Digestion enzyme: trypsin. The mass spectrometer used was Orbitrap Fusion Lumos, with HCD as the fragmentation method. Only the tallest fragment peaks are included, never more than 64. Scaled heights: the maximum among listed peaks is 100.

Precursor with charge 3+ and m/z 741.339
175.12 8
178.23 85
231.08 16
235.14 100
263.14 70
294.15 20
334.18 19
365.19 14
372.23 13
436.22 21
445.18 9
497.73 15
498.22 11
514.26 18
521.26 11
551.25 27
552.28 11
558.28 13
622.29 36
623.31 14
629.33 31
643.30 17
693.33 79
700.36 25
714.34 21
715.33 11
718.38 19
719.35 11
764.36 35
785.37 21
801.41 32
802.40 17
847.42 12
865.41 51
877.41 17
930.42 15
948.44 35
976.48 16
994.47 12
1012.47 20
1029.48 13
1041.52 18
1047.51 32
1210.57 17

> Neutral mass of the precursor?
A neutral mass of 2220.995 Da follows from (m/z − 1.00728) × 3.

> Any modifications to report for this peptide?
Yes. The peptide carries the following: oxidation on M12 and oxidation on M20.

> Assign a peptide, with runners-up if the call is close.
* YVAPTSVEEAYM[Oxidation]TAAADAAM[Oxidation]K 99%

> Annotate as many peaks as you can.
a2 (235.14); b2 (263.14); y2 (294.15); b3 (334.18); y3 (365.19); y4-CH4SO (372.23); y4 (436.22); y10-H2O 2+ (497.73); y10-NH3 2+ (498.22); int. PTSVE (514.26); y5 (551.25); y6 (622.29); y7-CH4SO (629.33); int. PTSVEE (643.30); y7 (693.33); b7-H2O (700.36); b7 (718.38); y8 (764.36); b8 (847.42); y9 (865.41); b9 (976.48); b10-H2O (1029.48); b10 (1047.51); b11 (1210.57)